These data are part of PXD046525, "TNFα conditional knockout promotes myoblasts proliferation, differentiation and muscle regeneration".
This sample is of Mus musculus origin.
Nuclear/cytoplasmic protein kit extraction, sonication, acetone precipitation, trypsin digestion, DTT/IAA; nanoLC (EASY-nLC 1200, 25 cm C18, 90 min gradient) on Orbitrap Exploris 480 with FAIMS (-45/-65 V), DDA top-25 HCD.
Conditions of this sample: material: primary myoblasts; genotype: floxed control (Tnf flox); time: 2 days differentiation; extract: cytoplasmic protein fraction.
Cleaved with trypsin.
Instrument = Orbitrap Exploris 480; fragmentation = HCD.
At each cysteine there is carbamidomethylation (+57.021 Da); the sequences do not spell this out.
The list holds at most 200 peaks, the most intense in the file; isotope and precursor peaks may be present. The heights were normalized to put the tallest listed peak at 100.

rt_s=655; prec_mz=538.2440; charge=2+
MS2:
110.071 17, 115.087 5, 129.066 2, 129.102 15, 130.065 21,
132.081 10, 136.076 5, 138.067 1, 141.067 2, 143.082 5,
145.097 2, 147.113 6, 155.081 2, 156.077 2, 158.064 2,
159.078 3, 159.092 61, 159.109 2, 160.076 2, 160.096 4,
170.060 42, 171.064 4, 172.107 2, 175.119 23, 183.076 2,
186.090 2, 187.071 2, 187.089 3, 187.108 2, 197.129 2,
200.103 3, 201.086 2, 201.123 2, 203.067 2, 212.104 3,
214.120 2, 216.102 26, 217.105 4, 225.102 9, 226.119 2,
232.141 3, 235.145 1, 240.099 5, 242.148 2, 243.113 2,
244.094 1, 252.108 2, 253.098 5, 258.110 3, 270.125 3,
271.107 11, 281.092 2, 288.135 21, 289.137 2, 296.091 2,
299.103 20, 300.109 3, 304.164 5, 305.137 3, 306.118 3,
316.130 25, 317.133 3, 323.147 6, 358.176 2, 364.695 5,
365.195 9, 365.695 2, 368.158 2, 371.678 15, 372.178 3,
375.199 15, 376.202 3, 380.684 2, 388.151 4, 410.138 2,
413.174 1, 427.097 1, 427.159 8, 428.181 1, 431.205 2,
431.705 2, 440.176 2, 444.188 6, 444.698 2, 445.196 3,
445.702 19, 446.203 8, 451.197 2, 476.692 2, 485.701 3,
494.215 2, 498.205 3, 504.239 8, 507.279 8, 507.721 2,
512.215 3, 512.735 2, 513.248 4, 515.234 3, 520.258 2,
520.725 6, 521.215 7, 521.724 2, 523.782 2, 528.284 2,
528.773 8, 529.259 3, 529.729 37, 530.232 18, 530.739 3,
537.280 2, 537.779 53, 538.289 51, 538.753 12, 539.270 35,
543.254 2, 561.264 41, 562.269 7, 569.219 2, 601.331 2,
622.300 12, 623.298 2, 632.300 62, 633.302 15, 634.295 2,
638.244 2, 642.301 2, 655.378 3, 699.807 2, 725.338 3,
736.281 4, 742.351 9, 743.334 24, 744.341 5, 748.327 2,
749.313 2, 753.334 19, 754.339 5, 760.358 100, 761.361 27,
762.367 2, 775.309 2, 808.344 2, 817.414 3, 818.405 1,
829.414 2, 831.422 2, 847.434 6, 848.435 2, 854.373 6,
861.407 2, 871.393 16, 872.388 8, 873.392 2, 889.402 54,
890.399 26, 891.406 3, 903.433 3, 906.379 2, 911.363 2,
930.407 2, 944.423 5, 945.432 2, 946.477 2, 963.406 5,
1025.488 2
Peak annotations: y1 +R at 175.119, y2 +E at 304.164, y3 +A at 375.199, y4 +E at 504.239, y5 +G at 561.264, y6 +A at 632.300, y7 +Q at 760.358, y7++ at 380.684, y8 +E at 889.402, b2 +WE at 316.130, b3 +Q at 444.188, y3-NH3 at 358.176, y5-H2O at 543.254, y7-H2O at 742.351, y7-NH3 at 743.334, y7-H2O++ at 371.678, y8-H2O at 871.393, b3-NH3 at 427.159, a2 at 288.135, precursor-NH3++ at 529.729, internal-AG at 129.066, internal-GE-CO at 159.078, internal-QA-CO at 172.107, internal-EA-H2O at 183.076, internal-GE at 187.071, internal-QA at 200.103, internal-EA at 201.086, internal-EQ-H2O at 240.099, internal-EQ at 258.110, imm. W at 159.092, imm. W isotope at 160.096, a2 isotope at 289.137, b2 isotope at 317.133, y7-H2O++ isotope at 372.178, y3 isotope at 376.202, b3 isotope at 445.196, precursor-NH3++ isotope at 530.232, y5 isotope at 562.269, y6 isotope at 633.302, y7-NH3 isotope at 744.341, y7 isotope at 761.361, y7 2nd isotope at 762.367, y8 isotope at 890.399, y8 2nd isotope at 891.406
Ranked matches:
  WEQAGEAER (99%)
Formula: C45H66N14O17
Theoretical neutral mass: 1074.4730 Da
Error: +0.4 ppm
Intensity explained: 50%
Cleavages seen: 8 of 8
Order not shown by the fragments: none